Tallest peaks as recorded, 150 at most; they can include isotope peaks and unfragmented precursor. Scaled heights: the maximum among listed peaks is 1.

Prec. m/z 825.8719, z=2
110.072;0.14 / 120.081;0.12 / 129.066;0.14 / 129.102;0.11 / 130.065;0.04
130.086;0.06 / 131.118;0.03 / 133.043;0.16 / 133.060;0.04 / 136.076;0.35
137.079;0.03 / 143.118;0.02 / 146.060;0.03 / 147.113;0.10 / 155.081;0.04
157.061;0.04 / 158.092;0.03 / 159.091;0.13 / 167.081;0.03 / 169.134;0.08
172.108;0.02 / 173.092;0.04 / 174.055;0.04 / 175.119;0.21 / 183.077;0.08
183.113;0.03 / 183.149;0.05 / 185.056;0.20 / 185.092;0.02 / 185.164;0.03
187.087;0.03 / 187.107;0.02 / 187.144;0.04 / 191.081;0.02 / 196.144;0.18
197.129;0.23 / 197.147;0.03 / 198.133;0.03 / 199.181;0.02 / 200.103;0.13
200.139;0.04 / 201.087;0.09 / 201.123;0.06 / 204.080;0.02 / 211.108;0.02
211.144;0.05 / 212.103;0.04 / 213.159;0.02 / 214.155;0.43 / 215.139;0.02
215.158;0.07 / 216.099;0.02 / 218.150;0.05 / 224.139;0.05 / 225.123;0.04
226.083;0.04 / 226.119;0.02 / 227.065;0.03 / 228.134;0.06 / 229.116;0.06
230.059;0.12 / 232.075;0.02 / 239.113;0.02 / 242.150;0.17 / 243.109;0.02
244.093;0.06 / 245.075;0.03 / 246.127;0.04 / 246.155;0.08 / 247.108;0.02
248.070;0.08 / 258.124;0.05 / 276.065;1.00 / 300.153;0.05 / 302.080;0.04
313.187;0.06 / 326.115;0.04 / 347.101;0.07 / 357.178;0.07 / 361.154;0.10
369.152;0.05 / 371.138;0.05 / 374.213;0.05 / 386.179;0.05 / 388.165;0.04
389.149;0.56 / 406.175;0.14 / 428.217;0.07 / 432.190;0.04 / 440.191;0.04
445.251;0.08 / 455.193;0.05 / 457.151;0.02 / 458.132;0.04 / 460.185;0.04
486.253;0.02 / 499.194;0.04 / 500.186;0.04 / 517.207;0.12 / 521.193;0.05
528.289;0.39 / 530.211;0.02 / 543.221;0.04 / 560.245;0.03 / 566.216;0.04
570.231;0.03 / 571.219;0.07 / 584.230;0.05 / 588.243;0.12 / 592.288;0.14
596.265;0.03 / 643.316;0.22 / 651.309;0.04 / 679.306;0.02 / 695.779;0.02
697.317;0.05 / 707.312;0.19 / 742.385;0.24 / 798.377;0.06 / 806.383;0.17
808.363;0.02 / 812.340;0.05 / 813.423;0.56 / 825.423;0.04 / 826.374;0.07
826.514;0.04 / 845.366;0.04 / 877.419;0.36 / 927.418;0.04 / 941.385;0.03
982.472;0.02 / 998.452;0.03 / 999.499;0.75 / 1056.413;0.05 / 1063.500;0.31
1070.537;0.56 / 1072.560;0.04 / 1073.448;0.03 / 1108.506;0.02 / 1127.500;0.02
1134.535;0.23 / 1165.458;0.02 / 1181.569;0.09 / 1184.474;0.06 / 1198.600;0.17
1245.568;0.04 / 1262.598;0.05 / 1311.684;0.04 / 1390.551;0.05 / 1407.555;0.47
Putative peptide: C[Carbamidomethyl]DLQAWAVDM[Oxidation]AQAR
Est. probability: 0.99
Explained intensity: 53%
Bonds covered: 12 of 13
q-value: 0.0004
Order taken from the database: C1-D2
Fragment assignments: 133.043: a1, 158.092: y1-NH3, 159.091: imm. W, 175.119: y1, 246.155: y2, 248.070: a2, 276.065: b2, 313.187: int. LQA, 357.178: int. DLQ, 361.154: a3, 371.138: b3-H2O, 374.213: y3, 386.179: int. QAW, 389.149: b3, 428.217: int. DLQA, 445.251: y4, 499.194: b4-H2O, 517.207: b4, 528.289: y5-CH4SO, 570.231: b5-H2O, 571.219: b5-NH3, 588.243: b5, 592.288: y5, 643.316: y6-CH4SO, 707.312: y6, 742.385: y7-CH4SO, 806.383: y7, 813.423: y8-CH4SO, 845.366: b7, 877.419: y8, 999.499: y9-CH4SO, 1063.500: y9, 1070.537: y10-CH4SO, 1134.535: y10, 1198.600: y11-CH4SO, 1245.568: y11-NH3, 1262.598: y11, 1311.684: y12-CH4SO

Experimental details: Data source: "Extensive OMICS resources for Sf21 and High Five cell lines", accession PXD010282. The study covers Spodoptera frugiperda and Trichoplusia ni. Proteins were digested with trypsin. Multiply charged fragments may be listed at their singly charged m/z, since the data were charge-deconvoluted.